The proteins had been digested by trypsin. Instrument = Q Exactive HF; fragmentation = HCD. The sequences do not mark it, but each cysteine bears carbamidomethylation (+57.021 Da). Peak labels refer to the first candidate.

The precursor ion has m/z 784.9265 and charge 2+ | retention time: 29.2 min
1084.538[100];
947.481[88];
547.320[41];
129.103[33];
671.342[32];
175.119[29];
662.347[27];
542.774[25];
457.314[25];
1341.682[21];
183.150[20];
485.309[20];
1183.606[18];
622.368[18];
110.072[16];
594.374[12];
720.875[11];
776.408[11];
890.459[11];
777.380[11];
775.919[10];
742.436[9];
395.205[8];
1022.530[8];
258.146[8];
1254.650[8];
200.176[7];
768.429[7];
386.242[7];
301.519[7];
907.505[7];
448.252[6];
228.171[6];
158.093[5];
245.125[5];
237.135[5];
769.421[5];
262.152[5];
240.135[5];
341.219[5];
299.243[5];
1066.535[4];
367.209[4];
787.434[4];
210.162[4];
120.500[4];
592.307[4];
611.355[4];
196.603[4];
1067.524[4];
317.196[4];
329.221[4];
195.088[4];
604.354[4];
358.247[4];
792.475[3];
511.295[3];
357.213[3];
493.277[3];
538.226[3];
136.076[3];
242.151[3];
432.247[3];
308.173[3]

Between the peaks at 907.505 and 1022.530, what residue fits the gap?
A gap of 115.025 fits aspartate (D), residue mass 115.027.

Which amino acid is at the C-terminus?
It is arginine (R).

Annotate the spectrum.
y(1) = 175.119 | y(2) = 262.152 | y(4) = 448.252 | y(5) = 547.320 | y(6) = 662.347 | y(7) = 777.380 | y(8) = 890.459 | y(9) = 947.481 | y(10) = 1084.538 | y(10)++ = 542.774 | y(11) = 1183.606 | y(11)++ = 592.307 | y(12) = 1254.650 | y(13) = 1341.682 | y(13)++ = 671.342 | y(14)++ = 720.875 | b(2) = 228.171 | b(4) = 386.242 | b(5) = 485.309 | b(6) = 622.368 | b(8) = 792.475 | b(9) = 907.505 | b(10) = 1022.530 | y(1)-NH3 = 158.093 | y(2)-NH3 = 245.125 | y(10)-H2O = 1066.535 | b(2)-H2O = 210.162 | b(6)-H2O = 604.354 | a(2) = 200.176 | a(4) = 358.247 | a(5) = 457.314 | a(6) = 594.374 | parent-H2O++ = 775.919 | parent-NH3++ = 776.408 | int HG = 195.088 | int VH = 237.135 | int VSA-H2O = 240.135 | int VSA = 258.146 | int AVH = 308.173 | int VSAV = 357.213 | int SAVH = 395.205 | Imm-H = 110.072

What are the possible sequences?
KVSAVHGLDDVSVSR [confident]

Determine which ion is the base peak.
The ion at m/z 1084.538 is y(10), corresponding to the last 10 residues (HGLDDVSVSR), charge 1+.

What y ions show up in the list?
y1, y2, y4, y5, y6, y7, y8, y9, y10, y11, y12, y13 and y14.

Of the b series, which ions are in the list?
b2, b4, b5, b6, b8, b9 and b10.